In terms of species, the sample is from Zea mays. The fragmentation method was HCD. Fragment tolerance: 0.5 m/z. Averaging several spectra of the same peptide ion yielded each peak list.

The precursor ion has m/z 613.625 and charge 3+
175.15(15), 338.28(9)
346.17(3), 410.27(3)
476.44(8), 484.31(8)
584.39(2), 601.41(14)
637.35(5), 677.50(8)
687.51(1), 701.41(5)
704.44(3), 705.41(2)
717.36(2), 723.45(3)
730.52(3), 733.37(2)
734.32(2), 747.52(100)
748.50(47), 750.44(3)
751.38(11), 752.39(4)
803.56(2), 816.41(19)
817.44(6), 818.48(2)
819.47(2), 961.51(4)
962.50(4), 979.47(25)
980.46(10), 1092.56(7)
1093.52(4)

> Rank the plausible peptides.
- VENKDDDYIFVYYR | 0.99

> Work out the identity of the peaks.
747.52 y5; 748.50 y5 isotope; 979.47 b8; 816.41 b7; 175.15 y1; 751.38 b12^2; 980.46 b8 isotope; 338.28 y2; 484.31 y3-NH3; 1092.56 b9; 817.44 b7 isotope; 701.41 b6; 961.51 b8-H2O; 1093.52 b9 isotope; 730.52 y5-NH3

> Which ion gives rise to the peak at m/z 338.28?
m/z 338.28 is y2: the last 2 residues (YR), charge 1+.